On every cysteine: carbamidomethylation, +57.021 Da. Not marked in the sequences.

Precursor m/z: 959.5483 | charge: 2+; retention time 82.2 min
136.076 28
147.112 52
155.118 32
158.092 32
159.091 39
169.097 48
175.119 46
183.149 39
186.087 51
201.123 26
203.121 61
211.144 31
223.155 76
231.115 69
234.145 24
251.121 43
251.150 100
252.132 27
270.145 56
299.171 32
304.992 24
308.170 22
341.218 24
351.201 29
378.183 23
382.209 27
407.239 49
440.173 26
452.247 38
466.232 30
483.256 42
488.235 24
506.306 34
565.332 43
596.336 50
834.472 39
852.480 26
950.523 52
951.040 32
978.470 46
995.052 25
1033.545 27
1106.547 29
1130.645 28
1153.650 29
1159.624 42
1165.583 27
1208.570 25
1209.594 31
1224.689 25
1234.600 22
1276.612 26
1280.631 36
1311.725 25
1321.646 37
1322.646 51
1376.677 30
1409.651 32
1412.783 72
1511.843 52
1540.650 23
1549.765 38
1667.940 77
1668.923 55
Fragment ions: y1-17 158.092, y1 175.119, a2 223.155, b2 251.150, b3 308.170, int LVQ 341.218, b4 407.239, b5 506.306, y16(2+) 834.472, p-17(2+) 951.040, y10 1153.650, y11 1224.689, y12 1311.725, y13 1412.783, y14 1511.843, y16 1667.940
Peptide: HLGVVTSATSLIHSLVQR
Confidence: fairly high
Close rivals: none in contention
Modifications: none
Formula: C84H144N26O25
Bonds covered: 8 of 17
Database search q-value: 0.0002
Stretches of unproven order: H1-L2, T9-Q17

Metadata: The proteins underwent trypsin digestion. Setup: Q Exactive HF-X, HCD.